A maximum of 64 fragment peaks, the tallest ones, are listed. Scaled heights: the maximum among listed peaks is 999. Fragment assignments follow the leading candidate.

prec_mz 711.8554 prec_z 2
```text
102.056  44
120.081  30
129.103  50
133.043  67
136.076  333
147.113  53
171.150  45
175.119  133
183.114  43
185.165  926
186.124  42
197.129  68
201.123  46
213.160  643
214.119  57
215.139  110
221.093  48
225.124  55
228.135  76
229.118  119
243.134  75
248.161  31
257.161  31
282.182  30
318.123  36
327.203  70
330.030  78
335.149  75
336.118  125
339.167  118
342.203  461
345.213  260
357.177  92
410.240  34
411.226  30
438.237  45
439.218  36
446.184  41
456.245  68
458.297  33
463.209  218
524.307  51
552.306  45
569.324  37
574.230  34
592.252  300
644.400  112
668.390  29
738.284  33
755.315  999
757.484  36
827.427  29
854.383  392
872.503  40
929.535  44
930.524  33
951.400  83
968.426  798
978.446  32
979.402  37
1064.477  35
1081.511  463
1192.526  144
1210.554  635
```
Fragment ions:
175.119 y1 +R
335.149 y2 +C[+57.0215]
463.209 y3 +Q
592.252 y4 +E
755.315 y5 +Y
854.383 y6 +V
968.426 y7 +N
1081.511 y8 +L
1210.554 y9 +E
213.160 b2 +LV
342.203 b3 +E
569.324 b5 +LN
318.123 y2-NH3
446.184 y3-NH3
738.284 y5-NH3
951.400 y7-NH3
1064.477 y8-NH3
552.306 b5-NH3
185.165 a2
186.124 int NV-CO
201.123 int VE-CO
214.119 int NV
215.139 int EL-CO
225.124 int EL-H2O
228.135 int LN
229.118 int VE
243.134 int EL
327.203 int LNV
339.167 int ELN-H2O
357.177 int ELN
456.245 int VELN
102.056 imm E
133.043 imm C(cam)
136.076 imm Y
Suggested sequence: LVELNVYEQC[+57.0215]R
Probability correct: 99%
Modified residues: carbamidomethylation on C10
Calculated mass: 1421.6973 Da
From protein: Carbonic anhydrase (cas2, C1L336)
Residues: 220-230
Species: Sordaria macrospora
Observed mass: 1421.696 Da

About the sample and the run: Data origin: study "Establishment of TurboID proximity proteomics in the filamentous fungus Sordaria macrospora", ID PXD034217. Taxon: Sordaria macrospora. Sample conditions: material: mycelium; medium: Sordaria Westergaard's medium with 50 nM biotin and 40 mg/L arginine; time: 4 days growth; treatment: biotin boost 10 µM, 30 min; extract: biotin affinity purification (Strep-Tactin). Protease for the digest: trypsin. Spectra were acquired on Q Exactive HF. Charge deconvolution was applied to those fragments whose charge was readable.